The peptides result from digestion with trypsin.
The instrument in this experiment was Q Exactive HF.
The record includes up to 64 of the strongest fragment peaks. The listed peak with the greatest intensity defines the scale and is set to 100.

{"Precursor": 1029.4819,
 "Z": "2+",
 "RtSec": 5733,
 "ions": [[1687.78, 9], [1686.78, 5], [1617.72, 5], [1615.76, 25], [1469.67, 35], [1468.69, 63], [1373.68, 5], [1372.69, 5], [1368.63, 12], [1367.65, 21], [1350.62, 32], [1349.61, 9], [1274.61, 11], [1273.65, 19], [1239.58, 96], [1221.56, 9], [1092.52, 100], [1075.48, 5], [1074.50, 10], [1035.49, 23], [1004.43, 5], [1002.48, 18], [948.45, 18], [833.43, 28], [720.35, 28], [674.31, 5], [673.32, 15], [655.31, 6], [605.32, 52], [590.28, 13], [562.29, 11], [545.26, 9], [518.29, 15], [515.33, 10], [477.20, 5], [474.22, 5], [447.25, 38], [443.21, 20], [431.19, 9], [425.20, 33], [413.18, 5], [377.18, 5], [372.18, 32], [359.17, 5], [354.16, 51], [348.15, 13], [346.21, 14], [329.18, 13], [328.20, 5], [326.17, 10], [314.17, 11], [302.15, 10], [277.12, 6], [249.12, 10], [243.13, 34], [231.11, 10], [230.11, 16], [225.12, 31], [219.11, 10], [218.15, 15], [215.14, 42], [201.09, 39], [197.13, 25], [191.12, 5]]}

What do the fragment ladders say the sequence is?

The precursor ion at m/z 1029.4819 carries charge 2+, so its neutral mass is 2056.949 Da.

y ions read from the C-terminal end; the starting point is water plus a proton (19.018):
y2 218.15: +199.13 = a gap that could be A + K
y3 346.21: +128.06 = Q
y4 447.25: +101.04 = T
y5 518.29: +71.04 = A
y6 605.32: +87.03 = S
y7 720.35: +115.03 = D
y8 833.43: +113.08 = L/I
y10 1035.49: +202.06 = a gap that could be A + M, or D + S
y11 1092.52: +57.03 = G
y12 1239.58: +147.06 = F
y13 1367.65: +128.07 = Q
y14 1468.69: +101.04 = T
y15 1615.76: +147.07 = F
y16 1686.78: +71.02 = A
Between the last y ion and the whole peptide (MH+): 371.18 = an unassigned stretch

Reading from the N-terminal end, the b series starts at a proton (1.007):
b2 243.13: +242.12 = a gap that could be E + L/I, or K + N
b3 372.18: +129.05 = E
b4 443.21: +71.03 = A
b5 590.28: +147.07 = F

The steps fix [242.12 Da]EAFTQFG[202.06 Da]LDSATQ[199.13 Da], where a mass stands for residues that they leave open. Read L as L or I.

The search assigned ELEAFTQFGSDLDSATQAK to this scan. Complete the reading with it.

Gap 242.12 -> EL (242.127)
Gap 202.06 -> SD (202.059)
Gap 199.13 -> AK (199.132)
The peptide's calculated mass is 2056.959 Da.

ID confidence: very high
Matched peaks: 191.12 [AF-CO internal]; 201.09 [EA internal]; 215.14 [a2]; 218.15 [y2]; 219.11 [AF internal]; 225.12 [b2-H2O]; 230.11 [TQ internal]; 231.11 [FT-H2O internal]; 243.13 [b2]; 249.12 [FT internal]; 314.17 [LEA internal]; 328.20 [y3-H2O]; 329.18 [y3-NH3]; 346.21 [y3]; 348.15 [EAF internal]; 354.16 [b3-H2O]; 359.17 [FTQ-H2O internal]; 372.18 [b3]; 377.18 [FTQ internal]; 425.20 [b4-H2O]; 443.21 [b4]; 447.25 [y4]; 518.29 [y5]; 562.29 [a5]; 590.28 [b5]; 605.32 [y6]; 673.32 [b6-H2O]; 720.35 [y7]; 833.43 [y8]; 1035.49 [y10]; 1074.50 [y11-H2O]; 1092.52 [y11]; 1239.58 [y12]; 1350.62 [y13-NH3]; 1367.65 [y13]; 1468.69 [y14]; 1615.76 [y15]; 1686.78 [y16]; 1687.78 [y16 M+1]